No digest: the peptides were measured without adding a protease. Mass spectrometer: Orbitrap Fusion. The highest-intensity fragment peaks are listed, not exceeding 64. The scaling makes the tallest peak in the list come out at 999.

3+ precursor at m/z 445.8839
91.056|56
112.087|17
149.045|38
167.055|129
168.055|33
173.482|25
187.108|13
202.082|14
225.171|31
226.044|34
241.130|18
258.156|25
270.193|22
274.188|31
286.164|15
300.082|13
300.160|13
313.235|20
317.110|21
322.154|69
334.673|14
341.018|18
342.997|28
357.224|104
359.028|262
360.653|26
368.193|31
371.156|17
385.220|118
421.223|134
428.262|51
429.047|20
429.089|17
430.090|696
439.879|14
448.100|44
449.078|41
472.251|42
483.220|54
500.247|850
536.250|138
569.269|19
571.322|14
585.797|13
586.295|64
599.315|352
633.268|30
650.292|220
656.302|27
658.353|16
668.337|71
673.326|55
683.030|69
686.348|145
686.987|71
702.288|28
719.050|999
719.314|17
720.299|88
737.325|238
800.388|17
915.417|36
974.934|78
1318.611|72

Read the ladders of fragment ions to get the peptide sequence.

The 3+ precursor ion, m/z 445.8839, has neutral mass 1334.630 Da.

y series, C-terminal end first, starting from the mass of water plus a proton (19.018):
y2 322.154: +303.136 = a gap that could be M(+15.99) + R
y3 421.223: +99.069 = V
y4 536.250: +115.027 = D
y5 650.292: +114.042 = N
y6 737.325: +87.033 = S
Last y ion to MH+: 598.31 = unidentified residues

b ions read from the N-terminal end; the starting point is a proton (1.007):
b2 270.193: +269.186 = a gap that could be L/I + R
b3 385.220: +115.027 = D
b4 500.247: +115.027 = D
b5 599.315: +99.068 = V
b6 686.348: +87.033 = S
b7 800.388: +114.040 = N
b8 915.417: +115.029 = D
MH+ minus water minus the last b ion: 402.21 = unidentified residues

Result: [269.186]DDVSNDV[303.136], incomplete where a mass is shown.

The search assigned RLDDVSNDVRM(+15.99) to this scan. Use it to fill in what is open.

The gap of 269.186 is RL, calculated 269.185.
The gap of 303.136 is RM(+15.99), calculated 303.137.
Calculated mass 1334.625 Da; observed 1334.630 Da.

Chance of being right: 99%
Labelled peaks:
322.15 y2
421.22 y3
536.25 y4
650.29 y5
737.33 y6
270.19 b2
385.22 b3
500.25 b4
599.32 b5
300.16 b5^2+
686.35 b6
800.39 b7
915.42 b8
585.80 b10^2+
258.16 y2-CH4SO
586.30 y5-CH4SO
633.27 y5-NH3
673.33 y6-CH4SO
719.31 y6-H2O
720.30 y6-NH3
360.65 y6-NH3^2+
368.19 b3-NH3
483.22 b4-NH3
668.34 b6-H2O
334.67 b6-H2O^2+
357.22 a3
472.25 a4
571.32 a5
658.35 a6
439.88 prec-H2O^3+
187.11 VS internal
202.08 SN internal
317.11 SND internal
112.09 imm. R-NH3